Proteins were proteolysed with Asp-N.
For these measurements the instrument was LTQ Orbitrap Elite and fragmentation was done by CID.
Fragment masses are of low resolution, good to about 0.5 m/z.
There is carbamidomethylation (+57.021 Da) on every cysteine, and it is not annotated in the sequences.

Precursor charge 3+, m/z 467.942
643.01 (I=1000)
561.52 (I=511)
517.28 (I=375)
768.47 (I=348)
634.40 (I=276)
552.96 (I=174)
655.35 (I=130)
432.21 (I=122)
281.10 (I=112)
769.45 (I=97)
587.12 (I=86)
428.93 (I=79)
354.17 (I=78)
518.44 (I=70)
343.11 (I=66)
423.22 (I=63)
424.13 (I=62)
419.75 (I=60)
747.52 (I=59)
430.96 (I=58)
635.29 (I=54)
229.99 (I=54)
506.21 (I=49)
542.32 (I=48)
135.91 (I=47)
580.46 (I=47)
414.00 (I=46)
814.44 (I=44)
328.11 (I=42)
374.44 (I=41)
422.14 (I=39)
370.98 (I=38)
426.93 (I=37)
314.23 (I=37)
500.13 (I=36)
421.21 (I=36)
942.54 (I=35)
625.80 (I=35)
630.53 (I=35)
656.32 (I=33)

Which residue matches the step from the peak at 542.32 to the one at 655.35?
Gap: 113.03 | Match: leucine or isoleucine (L/I) | Residue mass: 113.08

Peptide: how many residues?
12 amino acid residues.

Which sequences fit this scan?
- DNIKALIKPQYV | 99%

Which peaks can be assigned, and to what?
135.91 = Imm-Y | 229.99 = b2 | 281.10 = y2 | 328.11 = b6²⁺ | 343.11 = b3 | 430.96 = y7²⁺ | 506.21 = y4 | 542.32 = b5 | 561.52 = b10²⁺ | 587.12 = y10²⁺ | 634.40 = y5 | 635.29 = y5+i | 643.01 = b11²⁺ | 655.35 = b6 | 656.32 = b6+i | 747.52 = y6 | 768.47 = b7 | 769.45 = b7+i

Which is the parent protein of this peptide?
Translation initiation factor rli1 (rli1, O60102), residues 162 to 173.

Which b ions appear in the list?
b2, b3, b5, b6, b7, b10 and b11.

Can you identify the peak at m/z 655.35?
m/z 655.35 = b6; the first 6 residues (DNIKAL), charge 1+.

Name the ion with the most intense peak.
m/z: 643.01 | Ion: b11²⁺ | Description: the first 11 residues (DNIKALIKPQY), charge 2+